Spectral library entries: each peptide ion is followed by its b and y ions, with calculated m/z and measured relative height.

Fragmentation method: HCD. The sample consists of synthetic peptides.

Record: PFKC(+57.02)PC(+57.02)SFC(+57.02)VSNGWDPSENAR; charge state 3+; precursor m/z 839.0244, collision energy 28
175.119 (4)[y1] 245.124 (6)[y4^2] 245.128 (6)[b2] 246.156 (2)[y2] 337.167 (12)[y6^2]
360.199 (5)[y3] 373.223 (5)[b3] 394.680 (2)[y7^2] 395.672 (1)[b6^2] 489.242 (3)[y4]
512.723 (3)[b8^2] 533.254 (10)[b4] 573.252 (1)[y10^2] 576.274 (7)[y5] 592.738 (6)[b9^2]
642.272 (6)[b10^2] 673.326 (100)[y6] 685.788 (4)[b11^2] 742.810 (5)[b12^2] 771.320 (5)[b13^2]
788.353 (36)[y7] 790.337 (5)[b6] 864.360 (2)[b14^2] 877.370 (3)[b7] 921.873 (12)[b15^2]
974.433 (12)[y8] 991.910 (2)[y17^2] 1024.438 (5)[b8] 1031.454 (21)[y9] 1135.972 (2)[y19^2]
1145.497 (12)[y10] 1184.469 (3)[b9] 1209.507 (1)[y20^2] 1232.529 (19)[y11] 1283.537 (5)[b10]
1331.597 (4)[y12] 1370.569 (2)[b11] 1484.612 (1)[b12] 1491.628 (2)[y13] 1541.633 (1)[b13]

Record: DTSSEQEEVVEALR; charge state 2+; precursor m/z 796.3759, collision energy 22
175.119 (34)[y1] 217.082 (18)[b2] 288.203 (27)[y2] 359.240 (46)[y3] 488.283 (61)[y4]
520.189 (16)[b5] 587.351 (84)[y5] 648.247 (15)[b6] 686.420 (52)[y6] 688.339 (47)[y12^2]
777.290 (24)[b7] 815.462 (49)[y7] 944.505 (63)[y8] 1005.401 (36)[b9] 1072.563 (100)[y9]
1104.469 (22)[b10] 1201.606 (37)[y10] 1288.638 (34)[y11] 1375.670 (30)[y12]

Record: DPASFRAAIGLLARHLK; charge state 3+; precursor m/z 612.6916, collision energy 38
147.113 (100)[y1] 213.087 (41)[b2] 260.197 (18)[y2] 284.124 (17)[b3] 369.243 (15)[y6^2]
373.185 (12)[b7^2] 397.256 (12)[y3] 408.704 (12)[b8^2] 425.785 (7)[y7^2] 493.756 (9)[b10^2]
510.837 (4)[y9^2] 624.394 (58)[y5] 642.359 (5)[b13^2] 659.925 (6)[y12^2] 720.410 (28)[b14^2]
733.459 (23)[y13^2] 737.478 (56)[y6] 776.975 (72)[y14^2] 788.939 (29)[b15^2] 812.494 (87)[y15^2]
816.400 (26)[b8] 845.481 (10)[b16^2] 850.562 (9)[y7] 861.020 (10)[y16^2] 907.584 (48)[y8]
986.505 (28)[b10] 1020.668 (9)[y9] 1099.589 (9)[b11]

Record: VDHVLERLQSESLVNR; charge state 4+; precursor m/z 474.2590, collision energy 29
175.119 (15)[y1] 194.619 (7)[y3^2] 251.161 (4)[y4^2] 289.162 (43)[y2] 294.677 (1)[y5^2]
352.162 (17)[b3] 359.198 (1)[y6^2] 364.205 (3)[b9^3] 388.230 (100)[y3] 425.233 (3)[b7^2]
451.230 (13)[b4] 481.775 (3)[b8^2] 481.935 (2)[y12^3] 501.314 (18)[y4] 545.804 (29)[b9^2]
560.644 (1)[y14^3] 564.314 (5)[b5] 573.972 (1)[b15^3] 588.346 (31)[y5] 589.320 (29)[b10^2]
598.987 (3)[y15^3] 653.841 (29)[b11^2] 665.857 (3)[y11^2] 693.357 (2)[b6] 697.357 (34)[b12^2]
717.389 (2)[y6] 722.399 (3)[y12^2] 753.899 (1)[b13^2] 849.458 (2)[b7] 962.542 (2)[b8]
1090.600 (2)[b9]

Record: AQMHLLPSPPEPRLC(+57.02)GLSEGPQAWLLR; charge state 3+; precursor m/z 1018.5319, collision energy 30
175.119 (12)[y1] 200.103 (11)[b2] 331.143 (2)[b3] 468.202 (33)[b4] 581.286 (56)[b5]
694.370 (66)[b6] 878.455 (2)[b8] 878.470 (2)[y15^2] 926.996 (28)[y16^2] 940.536 (9)[y8]
975.508 (9)[b9] 991.517 (2)[y17^2] 1069.579 (2)[y9] 1088.570 (14)[y19^2] 1132.086 (6)[y20^2]
1180.613 (100)[y21^2] 1201.603 (2)[b11] 1237.155 (28)[y22^2] 1293.697 (12)[y23^2]

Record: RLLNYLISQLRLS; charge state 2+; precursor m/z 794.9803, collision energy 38
219.134 (7)[y2] 270.192 (6)[b2] 375.235 (10)[y3] 387.237 (10)[b6^2] 443.779 (7)[b7^2]
497.319 (5)[b4] 616.378 (7)[y5] 660.383 (31)[b5] 660.388 (31)[y11^2] 685.917 (100)[b11^2]
703.410 (21)[y6] 742.459 (9)[b12^2] 773.467 (41)[b6] 816.494 (22)[y7] 886.551 (34)[b7]
929.578 (23)[y8] 973.583 (16)[b8] 1092.641 (18)[y9] 1101.641 (28)[b9] 1206.684 (20)[y10]
1214.726 (17)[b10] 1319.768 (24)[y11] 1432.852 (20)[y12]

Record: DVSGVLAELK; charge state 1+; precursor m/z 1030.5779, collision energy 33
147.113 (17)[y1] 215.103 (12)[b2] 260.197 (38)[y2] 302.135 (13)[b3] 359.156 (65)[b4]
389.239 (36)[y3] 458.225 (100)[b5] 460.277 (77)[y4] 571.309 (54)[b6] 573.361 (72)[y5]
642.346 (52)[b7] 672.429 (9)[y6] 729.451 (18)[y7] 771.388 (45)[b8] 816.483 (30)[y8]
884.472 (7)[b9] 915.551 (15)[y9]

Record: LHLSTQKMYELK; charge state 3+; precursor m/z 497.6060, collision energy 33
147.113 (36)[y1] 251.150 (100)[b2] 260.197 (46)[y2] 342.175 (2)[y5^2] 364.234 (26)[b3]
389.239 (8)[y3] 406.223 (4)[y6^2] 451.266 (6)[b4] 470.252 (4)[y7^2] 470.258 (4)[b8^2]
520.776 (9)[y8^2] 552.303 (33)[y4] 552.314 (33)[b5] 564.292 (20)[y9^2] 616.311 (6)[b10^2]
620.834 (33)[y10^2] 672.853 (1)[b11^2] 680.373 (9)[b6] 683.343 (47)[y5] 689.363 (15)[y11^2]
808.468 (3)[b7] 811.438 (20)[y6] 939.497 (6)[y7] 939.508 (6)[b8] 1040.544 (5)[y8]
1127.577 (7)[y9] 1240.661 (1)[y10]

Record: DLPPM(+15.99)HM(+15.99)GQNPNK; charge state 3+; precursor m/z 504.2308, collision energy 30
147.113 (4)[y1] 229.118 (17)[b2] 261.156 (1)[y2] 358.208 (11)[y3] 402.687 (1)[y7^2]
471.217 (2)[y8^2] 472.251 (4)[y4] 544.734 (3)[y9^2] 593.261 (36)[y10^2] 600.310 (1)[y5]
641.787 (100)[y11^2] 657.331 (6)[y6] 804.367 (1)[y7] 941.426 (4)[y8]

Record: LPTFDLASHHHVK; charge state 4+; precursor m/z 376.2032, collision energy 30
147.113 (100)[y1] 211.144 (21)[b2] 246.181 (26)[y2] 312.192 (24)[b3] 329.183 (47)[y5^2]
372.699 (60)[y6^2] 383.240 (32)[y3] 408.217 (89)[y7^2] 459.260 (21)[b4] 464.759 (18)[y8^2]
520.299 (58)[y4] 522.273 (43)[y9^2] 574.287 (69)[b5] 595.807 (8)[y10^2] 646.331 (14)[y11^2]
657.358 (15)[y5] 744.390 (25)[y6] 815.427 (15)[y7]